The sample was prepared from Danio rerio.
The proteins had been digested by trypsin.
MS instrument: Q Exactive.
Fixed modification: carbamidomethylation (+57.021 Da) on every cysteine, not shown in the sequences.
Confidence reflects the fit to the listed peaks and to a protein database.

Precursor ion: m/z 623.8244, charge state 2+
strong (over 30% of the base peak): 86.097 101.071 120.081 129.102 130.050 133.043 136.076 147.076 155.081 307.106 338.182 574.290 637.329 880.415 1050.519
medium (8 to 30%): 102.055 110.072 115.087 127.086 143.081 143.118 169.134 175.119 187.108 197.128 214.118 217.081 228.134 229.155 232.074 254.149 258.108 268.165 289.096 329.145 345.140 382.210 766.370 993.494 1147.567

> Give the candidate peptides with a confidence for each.
* VPGLNEGIEYR, probability 99%

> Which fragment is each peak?
175.12 = y1, 338.18 = y2, 637.33 = y5, 766.37 = y6, 880.42 = y7, 993.49 = y8, 1050.52 = y9, 1147.57 = y10, 574.29 = y10 2+, 197.13 = b2, 254.15 = b3, 169.13 = a2, 127.09 = PG-CO internal, 155.08 = PG internal, 228.13 = LN internal, 268.17 = PGL internal, 382.21 = PGLN internal, 86.10 = immonium L/I, 102.06 = immonium E, 136.08 = immonium Y

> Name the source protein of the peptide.
Titin isoform X1 (ttn.1, A0AC58GHJ4), residues 12146 to 12156.

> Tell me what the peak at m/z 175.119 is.
m/z 175.119 is due to y1, that is, the last residue (R), charge 1+.